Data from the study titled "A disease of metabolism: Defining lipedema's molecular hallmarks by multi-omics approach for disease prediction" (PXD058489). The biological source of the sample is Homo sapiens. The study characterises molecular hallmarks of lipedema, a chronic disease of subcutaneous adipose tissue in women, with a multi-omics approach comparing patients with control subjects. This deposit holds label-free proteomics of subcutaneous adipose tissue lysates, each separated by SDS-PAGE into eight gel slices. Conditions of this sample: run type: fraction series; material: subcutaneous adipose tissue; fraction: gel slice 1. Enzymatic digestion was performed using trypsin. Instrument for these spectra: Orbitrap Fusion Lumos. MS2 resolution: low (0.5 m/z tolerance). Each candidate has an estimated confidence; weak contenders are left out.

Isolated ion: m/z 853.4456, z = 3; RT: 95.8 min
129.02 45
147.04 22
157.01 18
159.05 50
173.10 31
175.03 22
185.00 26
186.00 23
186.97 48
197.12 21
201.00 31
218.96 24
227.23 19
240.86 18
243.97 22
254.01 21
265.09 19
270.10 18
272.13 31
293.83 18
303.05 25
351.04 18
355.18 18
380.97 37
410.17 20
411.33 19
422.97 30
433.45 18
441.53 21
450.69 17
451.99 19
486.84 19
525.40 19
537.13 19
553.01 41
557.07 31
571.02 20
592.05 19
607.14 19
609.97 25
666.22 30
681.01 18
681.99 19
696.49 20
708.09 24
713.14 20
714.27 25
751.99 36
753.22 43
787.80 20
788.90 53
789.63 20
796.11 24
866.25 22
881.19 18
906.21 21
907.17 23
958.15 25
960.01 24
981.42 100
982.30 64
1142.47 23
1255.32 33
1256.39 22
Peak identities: y1 147.04, y2 293.83, y3 380.97, y4 451.99, y7 751.99, y15(2+) 788.90, b2 270.10, b5 553.01, b6 666.22, b7 753.22, b8 866.25, b9 981.42, b9 M+1 982.30
Possible sequences:
#1 LRSPVISIDPPSSTVQQGQDASFK via the M+1 peak - 0.80
#2 LRSPVISIDPPSSTVQQ[Deamidated]GQDASFK - 0.05
Species: Homo sapiens; Precursor neutral mass: 2557.315 Da (M+1 peak)